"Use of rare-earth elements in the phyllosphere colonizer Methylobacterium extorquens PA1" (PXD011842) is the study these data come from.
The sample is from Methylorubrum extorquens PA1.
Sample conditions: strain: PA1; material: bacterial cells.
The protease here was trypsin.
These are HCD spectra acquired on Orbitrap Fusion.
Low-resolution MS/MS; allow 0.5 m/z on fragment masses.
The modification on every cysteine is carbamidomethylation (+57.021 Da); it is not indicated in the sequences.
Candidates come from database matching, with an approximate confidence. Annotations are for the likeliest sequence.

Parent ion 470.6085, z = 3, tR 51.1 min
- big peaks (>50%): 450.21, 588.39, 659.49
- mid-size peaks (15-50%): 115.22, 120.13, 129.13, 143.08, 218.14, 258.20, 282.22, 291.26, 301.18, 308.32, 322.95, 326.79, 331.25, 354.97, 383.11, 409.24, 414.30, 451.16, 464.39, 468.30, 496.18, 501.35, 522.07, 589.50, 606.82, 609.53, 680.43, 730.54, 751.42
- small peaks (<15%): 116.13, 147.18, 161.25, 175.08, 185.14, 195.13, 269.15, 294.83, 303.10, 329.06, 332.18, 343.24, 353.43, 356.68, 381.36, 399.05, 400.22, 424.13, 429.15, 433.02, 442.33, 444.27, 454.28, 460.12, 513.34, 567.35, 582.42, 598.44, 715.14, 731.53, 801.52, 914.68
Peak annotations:
- 147.18: y_1
- 218.14: y_2
- 331.25: y_3
- 444.27: y_4
- 501.35: y_5
- 588.39: y_6
- 294.83: y_6 2+
- 659.49: y_7
- 730.54: y_8
- 801.52: y_9
- 914.68: y_10
- 383.11: b_4
- 496.18: b_5
- 680.43: b_7
- 751.42: b_8
- 129.13: y_1-H2O
- 468.30: a_5
- 589.50: y_6 13C
- 731.53: y_8 13C
ID: STGHILAAASGLIAK
Certainty: almost certain, 99%
Matched intensity: 44% | Bond coverage: 11 of 14 | Observed mass: 1408.804 Da